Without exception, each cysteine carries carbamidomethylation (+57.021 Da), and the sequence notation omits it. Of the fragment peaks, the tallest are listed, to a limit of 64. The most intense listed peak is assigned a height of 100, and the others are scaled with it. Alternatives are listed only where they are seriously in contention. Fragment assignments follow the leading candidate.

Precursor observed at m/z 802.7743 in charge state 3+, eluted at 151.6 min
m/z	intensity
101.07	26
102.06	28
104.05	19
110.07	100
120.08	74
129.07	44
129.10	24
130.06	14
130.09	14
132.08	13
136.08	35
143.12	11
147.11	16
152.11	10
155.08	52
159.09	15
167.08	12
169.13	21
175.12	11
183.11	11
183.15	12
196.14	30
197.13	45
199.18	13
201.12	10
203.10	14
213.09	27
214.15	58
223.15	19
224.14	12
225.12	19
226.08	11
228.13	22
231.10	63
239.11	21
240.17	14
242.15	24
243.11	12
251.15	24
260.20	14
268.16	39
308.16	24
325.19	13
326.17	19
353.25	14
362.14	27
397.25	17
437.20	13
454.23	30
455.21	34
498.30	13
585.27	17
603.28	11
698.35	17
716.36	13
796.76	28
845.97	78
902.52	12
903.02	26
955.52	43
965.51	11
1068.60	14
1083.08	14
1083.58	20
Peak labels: {"147.11": "y1", "260.20": "y2", "397.25": "y3", "498.30": "y4", "955.52": "y9", "1068.60": "y10", "845.97": "y16²⁺", "902.52": "y17²⁺", "1083.08": "y20²⁺", "242.15": "b2", "603.28": "b5", "716.36": "b6", "129.10": "y1-H2O", "130.09": "y1-NH3", "224.14": "b2-H2O", "225.12": "b2-NH3", "325.19": "b3-H2O", "326.17": "b3-NH3", "454.23": "b4-H2O", "455.21": "b4-NH3", "585.27": "b5-H2O", "698.35": "b6-H2O", "965.51": "b9-H2O", "101.07": "a1", "214.15": "a2", "796.76": "parent-H2O³⁺", "129.07": "internal GA", "155.08": "internal PG", "183.11": "internal SL-H2O", "201.12": "internal SL", "203.10": "internal TE-CO", "213.09": "internal TE-H2O", "223.15": "internal HL-CO", "228.13": "internal LN", "231.10": "internal TE", "239.11": "internal TH", "243.11": "internal NQ", "251.15": "internal HL", "268.16": "internal LPG", "362.14": "internal TEM", "102.06": "imm. E", "104.05": "imm. M", "110.07": "imm. H", "1083.58": "y20²⁺ M+1"}
Peptide call: QITEMLPGILNQLGAESLTHLK
Posterior probability: 90%
Close rivals: none in contention
PTMs: none; Chemical formula: C106H180N28O33S; Calculated monoisotopic mass: 2405.2988 Da; Precursor error: +0.9 ppm; Matched intensity: 73%; From protein: Transcription factor BTF3 (bma-icd-1, A0A0J9XWM6); Residues whose order the peaks leave open: Q1-I2, T3-M5, P7-Q12, G14-L18

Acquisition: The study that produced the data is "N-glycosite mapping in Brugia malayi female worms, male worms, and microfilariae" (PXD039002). The sample material stems from Brugia malayi. The study maps N-linked glycosylation sites across the proteome of the filarial parasite Brugia malayi at three host stages: adult female worms, adult male worms and microfilariae. Tryptic peptides were deglycosylated with PNGase F in 18O water, either without enrichment (total) or after Fbs1-GYR enrichment of N-glycopeptides. Each stage sample was a pooled lysate analysed in technical triplicate. Experimental condition: material: microfilariae; time: microfilariae; treatment: PNGase F deglycosylation in 18O water; extract: total tryptic peptides (no enrichment). Proteins were proteolysed with trypsin. Setup: Q Exactive, HCD.